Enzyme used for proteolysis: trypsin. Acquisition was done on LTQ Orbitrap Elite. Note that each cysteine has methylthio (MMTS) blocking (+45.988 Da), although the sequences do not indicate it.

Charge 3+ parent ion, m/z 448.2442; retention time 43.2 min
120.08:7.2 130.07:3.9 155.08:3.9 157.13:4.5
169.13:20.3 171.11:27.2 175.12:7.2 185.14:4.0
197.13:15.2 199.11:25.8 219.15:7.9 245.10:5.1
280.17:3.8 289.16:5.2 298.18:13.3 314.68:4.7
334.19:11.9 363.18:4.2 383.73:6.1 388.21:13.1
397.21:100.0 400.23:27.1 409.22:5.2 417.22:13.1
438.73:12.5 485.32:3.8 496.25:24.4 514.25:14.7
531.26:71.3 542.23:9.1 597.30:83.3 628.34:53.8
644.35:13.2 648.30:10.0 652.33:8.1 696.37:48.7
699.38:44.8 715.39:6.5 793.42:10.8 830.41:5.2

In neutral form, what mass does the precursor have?
That works out to 1341.711 Da: (m/z − 1.00728) × 3.

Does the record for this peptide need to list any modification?
No modification to report.

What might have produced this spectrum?
RTAALDAINQNR (very high)

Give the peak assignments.
175.12 -> y(1), 289.16 -> y(2), 314.68 -> b(6)^2, 400.23 -> b(4), 417.22 -> y(3), 531.26 -> y(4), 628.34 -> b(6), 644.35 -> y(5), 699.38 -> b(7), 715.39 -> y(6), 830.41 -> y(7)

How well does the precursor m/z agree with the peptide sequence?
Calculated m/z: 448.2444; error: -0.4 ppm.